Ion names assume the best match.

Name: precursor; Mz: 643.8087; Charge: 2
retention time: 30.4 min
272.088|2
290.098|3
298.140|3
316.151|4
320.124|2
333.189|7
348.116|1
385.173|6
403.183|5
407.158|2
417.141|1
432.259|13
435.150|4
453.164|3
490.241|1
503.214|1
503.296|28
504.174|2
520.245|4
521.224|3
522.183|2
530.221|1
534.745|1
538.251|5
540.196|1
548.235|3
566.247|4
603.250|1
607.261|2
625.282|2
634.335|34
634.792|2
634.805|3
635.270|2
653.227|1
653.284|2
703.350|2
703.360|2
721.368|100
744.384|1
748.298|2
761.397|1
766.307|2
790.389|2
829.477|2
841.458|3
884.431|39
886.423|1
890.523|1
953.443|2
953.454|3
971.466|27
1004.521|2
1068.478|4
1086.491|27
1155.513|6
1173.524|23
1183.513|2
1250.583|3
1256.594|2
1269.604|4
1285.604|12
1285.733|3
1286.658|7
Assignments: y(3) at 333.189; y(4) at 432.259; y(5) at 503.296; y(6) at 634.335; y(7) at 721.368; y(8) at 884.431; y(9) at 971.466; y(10) at 1086.491; y(11) at 1173.524; b(3) at 316.151; b(4) at 403.183; b(5) at 566.247; b(6) at 653.284; y(7)-18 at 703.360; y(9)-18 at 953.454; y(10)-18 at 1068.478; y(10)-18^2+ at 534.745; y(11)-18 at 1155.513; b(3)-18 at 298.140; b(4)-18 at 385.173; b(5)-18 at 548.235; b(6)-18 at 635.270; b(7)-18 at 766.307; a(5) at 538.251; a(6) at 625.282; parent-18^2+ at 634.805; internal-SDS-18 at 272.088; internal-SDS at 290.098; internal-SDSY at 453.164
Call: LSDSYSMAVTGR
Certainty: 0.99
Elemental formula: C53H87N15O20S | Monoisotopic mass: 1285.5973 Da | Error: +4.3 ppm | Matched intensity: 81% | Bonds covered: 9 of 11 | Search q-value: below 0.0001 | Organism: Chryseobacterium nematophagum

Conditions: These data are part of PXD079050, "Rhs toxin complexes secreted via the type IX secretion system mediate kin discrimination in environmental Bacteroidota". Species: Chryseobacterium nematophagum. The sample: material: culture supernatant (secreted proteins); genotype: wild type; time: overnight culture; extract: TCA precipitation. Digestion was done with trypsin. The experiment used timsTOF HT as its mass spectrometer.